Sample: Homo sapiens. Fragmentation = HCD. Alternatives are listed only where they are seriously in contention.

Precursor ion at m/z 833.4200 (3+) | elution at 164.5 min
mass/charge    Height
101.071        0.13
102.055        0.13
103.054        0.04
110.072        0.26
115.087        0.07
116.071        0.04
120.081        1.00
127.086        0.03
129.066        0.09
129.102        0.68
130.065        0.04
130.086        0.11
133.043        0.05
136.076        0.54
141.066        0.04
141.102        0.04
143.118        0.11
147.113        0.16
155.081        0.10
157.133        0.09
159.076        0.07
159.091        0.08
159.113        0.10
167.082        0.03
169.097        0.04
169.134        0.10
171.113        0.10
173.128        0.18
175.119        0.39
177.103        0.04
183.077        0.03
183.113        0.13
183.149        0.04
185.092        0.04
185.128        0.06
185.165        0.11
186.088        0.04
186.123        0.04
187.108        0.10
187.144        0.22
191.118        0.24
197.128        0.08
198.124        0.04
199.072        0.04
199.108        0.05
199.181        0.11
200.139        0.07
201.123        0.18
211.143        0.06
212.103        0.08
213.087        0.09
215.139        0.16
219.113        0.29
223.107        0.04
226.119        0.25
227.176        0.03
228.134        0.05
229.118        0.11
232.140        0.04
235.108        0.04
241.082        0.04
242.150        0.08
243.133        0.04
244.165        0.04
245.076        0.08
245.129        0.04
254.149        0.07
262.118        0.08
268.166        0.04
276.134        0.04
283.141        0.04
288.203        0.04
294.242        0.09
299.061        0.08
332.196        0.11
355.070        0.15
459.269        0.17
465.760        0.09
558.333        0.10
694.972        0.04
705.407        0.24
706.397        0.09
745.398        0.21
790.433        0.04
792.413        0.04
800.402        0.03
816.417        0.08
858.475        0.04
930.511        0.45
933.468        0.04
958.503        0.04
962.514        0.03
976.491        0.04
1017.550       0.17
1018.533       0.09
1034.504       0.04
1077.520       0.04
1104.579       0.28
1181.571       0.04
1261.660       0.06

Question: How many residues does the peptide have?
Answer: It contains 22 residues.

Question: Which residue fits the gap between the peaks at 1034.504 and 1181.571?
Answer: They sit 147.067 apart, and that matches phenylalanine (F) (residue mass 147.068).

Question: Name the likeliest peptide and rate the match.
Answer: AFLAC[+57.0215]KVDEFNVSSPQFVGNLR
Certainty: secure

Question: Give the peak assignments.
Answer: 175.12 (y1), 288.20 (y2), 459.27 (y4), 558.33 (y5), 705.41 (y6), 930.51 (y8), 465.76 (y8++), 1017.55 (y9), 1104.58 (y10), 219.11 (b2), 332.20 (b3), 790.43 (b7), 1034.50 (b9), 1181.57 (b10), 191.12 (a2), 101.07 (immonium Q), 102.06 (immonium E), 120.08 (immonium F), 133.04 (immonium C(cam))

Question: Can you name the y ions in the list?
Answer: y1, y2, y4, y5, y6, y8, y9 and y10.

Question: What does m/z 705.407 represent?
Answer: The peak at m/z 705.407 belongs to y6, i.e. the last 6 residues (FVGNLR), charge 1+.

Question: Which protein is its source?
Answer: Cyclin-H (CCNH, P51946), residues 109 to 130.

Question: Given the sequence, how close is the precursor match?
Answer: Computed m/z 833.4214, giving -1.7 ppm error.